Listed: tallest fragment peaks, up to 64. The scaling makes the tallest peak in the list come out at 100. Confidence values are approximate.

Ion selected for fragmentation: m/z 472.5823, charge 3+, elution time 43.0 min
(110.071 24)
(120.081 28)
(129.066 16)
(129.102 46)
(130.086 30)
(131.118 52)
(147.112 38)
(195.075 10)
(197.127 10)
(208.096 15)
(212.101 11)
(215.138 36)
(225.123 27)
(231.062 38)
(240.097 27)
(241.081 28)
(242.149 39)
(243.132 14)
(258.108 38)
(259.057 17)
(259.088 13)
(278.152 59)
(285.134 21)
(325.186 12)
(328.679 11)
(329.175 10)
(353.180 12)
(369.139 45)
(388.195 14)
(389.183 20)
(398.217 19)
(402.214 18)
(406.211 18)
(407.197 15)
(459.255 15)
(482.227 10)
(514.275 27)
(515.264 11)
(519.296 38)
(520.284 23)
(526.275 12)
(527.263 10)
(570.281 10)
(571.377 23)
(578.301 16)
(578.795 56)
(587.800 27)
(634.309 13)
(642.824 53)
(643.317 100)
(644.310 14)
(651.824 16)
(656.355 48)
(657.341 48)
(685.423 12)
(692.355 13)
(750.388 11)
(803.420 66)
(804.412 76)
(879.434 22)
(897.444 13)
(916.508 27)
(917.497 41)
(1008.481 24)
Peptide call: LQEQ[Deamidated]IFHLQMK 0.99
Mods: deamidation on Q4; Mass error: -2.0 ppm; Share of listed intensity explained: 60%; Order not shown by the fragments: E3-Q4
Annotated peaks:
| m/z | ion |
|---|---|
| 643.32 | y10-NH3(2+) |
| 803.42 | y6 |
| 278.15 | y2 |
| 578.80 | y9-H2O(2+) |
| 642.82 | y10-H2O(2+) |
| 656.36 | y5 |
| 129.10 | y1-H2O |
| 242.15 | b2 |
| 147.11 | y1 |
| 258.11 | QE internal |
| 519.30 | y4 |
| 215.14 | Q[Deamidated]I-CO internal |
| 130.09 | y1-NH3 |
| 120.08 | immonium F |
| 587.80 | y9(2+) |
| 225.12 | b2-NH3 |
| 916.51 | y7 |
| 240.10 | QE-H2O internal |
| 110.07 | immonium H |
| 879.43 | b7-H2O |
| 285.13 | FH internal |
| 389.18 | y3-NH3 |
| 398.22 | IFH internal |
| 406.21 | y3 |
| 402.21 | y6(2+) |
| 651.82 | y10(2+) |
| 243.13 | Q[Deamidated]I internal |
| 897.44 | b7 |
| 526.28 | FHLQ internal |
| 353.18 | b3-H2O |
| 328.68 | y5(2+) |
| 482.23 | b4-H2O |
| 527.26 | Q[Deamidated]IFH internal |

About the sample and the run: Derived from Homo sapiens. The enzyme used for digestion was trypsin. Fragmentation used: HCD.